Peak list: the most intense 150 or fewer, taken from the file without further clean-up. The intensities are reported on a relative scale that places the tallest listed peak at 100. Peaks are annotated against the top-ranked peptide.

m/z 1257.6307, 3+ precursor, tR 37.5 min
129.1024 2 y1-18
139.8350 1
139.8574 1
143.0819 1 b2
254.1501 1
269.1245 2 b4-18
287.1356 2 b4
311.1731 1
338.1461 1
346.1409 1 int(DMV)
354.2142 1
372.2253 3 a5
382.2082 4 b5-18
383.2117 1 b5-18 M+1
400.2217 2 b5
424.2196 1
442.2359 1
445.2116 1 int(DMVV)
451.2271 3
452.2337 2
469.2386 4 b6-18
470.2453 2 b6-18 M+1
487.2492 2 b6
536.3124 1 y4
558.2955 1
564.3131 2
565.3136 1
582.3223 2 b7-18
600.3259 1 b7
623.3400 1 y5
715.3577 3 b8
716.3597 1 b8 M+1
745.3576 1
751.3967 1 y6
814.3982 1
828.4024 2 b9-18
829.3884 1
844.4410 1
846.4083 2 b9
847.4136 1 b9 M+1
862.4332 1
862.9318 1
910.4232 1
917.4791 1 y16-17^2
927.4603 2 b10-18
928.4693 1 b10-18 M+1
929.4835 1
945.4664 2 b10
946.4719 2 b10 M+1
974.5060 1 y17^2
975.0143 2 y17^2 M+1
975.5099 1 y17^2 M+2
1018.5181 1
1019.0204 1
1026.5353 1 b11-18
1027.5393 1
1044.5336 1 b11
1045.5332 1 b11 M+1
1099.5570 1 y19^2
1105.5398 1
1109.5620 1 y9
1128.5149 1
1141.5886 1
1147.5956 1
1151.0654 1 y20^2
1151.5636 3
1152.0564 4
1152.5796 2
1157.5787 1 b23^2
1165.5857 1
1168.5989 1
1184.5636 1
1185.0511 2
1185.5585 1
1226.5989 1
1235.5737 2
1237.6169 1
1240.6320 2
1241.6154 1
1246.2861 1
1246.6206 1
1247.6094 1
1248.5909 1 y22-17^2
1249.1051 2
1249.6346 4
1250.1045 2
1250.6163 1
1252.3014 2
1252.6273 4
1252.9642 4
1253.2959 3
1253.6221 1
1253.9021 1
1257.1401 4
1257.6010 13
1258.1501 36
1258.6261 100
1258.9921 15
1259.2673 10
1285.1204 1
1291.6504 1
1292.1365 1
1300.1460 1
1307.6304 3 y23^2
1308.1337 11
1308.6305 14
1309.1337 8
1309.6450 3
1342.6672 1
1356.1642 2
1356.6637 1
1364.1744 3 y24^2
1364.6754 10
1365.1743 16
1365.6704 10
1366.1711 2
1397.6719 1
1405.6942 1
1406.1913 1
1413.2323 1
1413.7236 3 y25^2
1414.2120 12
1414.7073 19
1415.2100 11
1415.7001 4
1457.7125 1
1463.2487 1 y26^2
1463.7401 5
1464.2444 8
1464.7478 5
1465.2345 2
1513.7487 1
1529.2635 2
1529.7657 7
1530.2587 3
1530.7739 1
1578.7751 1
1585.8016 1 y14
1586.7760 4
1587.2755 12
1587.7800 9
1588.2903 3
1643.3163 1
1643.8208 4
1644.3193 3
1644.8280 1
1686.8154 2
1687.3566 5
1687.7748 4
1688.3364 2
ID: AAGSLSIDMVVLTPDCYSPKHGAGYKNMLQSEFIK [confident, 99%]
Molecular formula: C167H264N42O51S3 | Bond coverage: 19 of 34 | Protein's organism: Akkermansia muciniphila

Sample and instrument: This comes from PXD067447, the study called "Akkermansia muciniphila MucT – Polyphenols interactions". Sample from Akkermansia muciniphila ATCC BAA-835. Experimental condition: strain: MucT (ATCC BAA-835); material: cells; medium: basal medium; treatment: vehicle control; time: 21 h. The protease here was trypsin. Spectra were recorded on Orbitrap Exploris 480 using HCD fragmentation.